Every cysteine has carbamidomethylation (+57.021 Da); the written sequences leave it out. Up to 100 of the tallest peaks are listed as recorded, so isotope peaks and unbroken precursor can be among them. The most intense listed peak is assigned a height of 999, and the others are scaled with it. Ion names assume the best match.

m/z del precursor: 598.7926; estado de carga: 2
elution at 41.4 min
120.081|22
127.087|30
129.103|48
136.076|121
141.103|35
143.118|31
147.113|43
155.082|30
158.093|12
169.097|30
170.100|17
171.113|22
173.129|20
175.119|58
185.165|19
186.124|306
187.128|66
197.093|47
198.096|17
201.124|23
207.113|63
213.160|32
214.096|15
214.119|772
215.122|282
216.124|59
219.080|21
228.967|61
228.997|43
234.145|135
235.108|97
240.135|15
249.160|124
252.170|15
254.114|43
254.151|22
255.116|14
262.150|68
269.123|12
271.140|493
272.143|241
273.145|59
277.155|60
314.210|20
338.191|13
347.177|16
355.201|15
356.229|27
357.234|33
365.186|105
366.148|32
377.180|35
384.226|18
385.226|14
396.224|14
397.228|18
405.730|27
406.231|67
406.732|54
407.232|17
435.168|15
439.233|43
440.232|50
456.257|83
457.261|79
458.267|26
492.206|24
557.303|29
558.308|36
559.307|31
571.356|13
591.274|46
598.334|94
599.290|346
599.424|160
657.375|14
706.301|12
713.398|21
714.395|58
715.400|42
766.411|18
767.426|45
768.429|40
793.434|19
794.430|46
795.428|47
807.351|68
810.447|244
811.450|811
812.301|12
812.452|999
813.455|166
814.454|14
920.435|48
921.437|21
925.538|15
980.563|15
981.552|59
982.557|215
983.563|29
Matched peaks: 175.119 = y1 +R, 262.150 = y2 +S, 377.180 = y3 +D, 492.206 = y4 +D, 591.274 = y5 +V, 706.301 = y6 +D, 807.351 = y7 +T, 920.435 = y8 +I, 277.155 = b2 +YL, 158.093 = y1-NH3, 249.160 = a2, 136.076 = immonium Y, 921.437 = y8 13C
Suggested sequence: YLITDVDDSR (90%)
Calculated monoisotopic mass: 1195.5721 Da; Intensity explained: 8%; Cleavages seen: 8 of 9; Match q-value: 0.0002; Neutral mass: 1195.571 Da; Residues whose order the peaks leave open: Y1-L2

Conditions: Digestion of the proteins employed trypsin. Peptides were fragmented with HCD and the spectra were recorded on Orbitrap Exploris 480.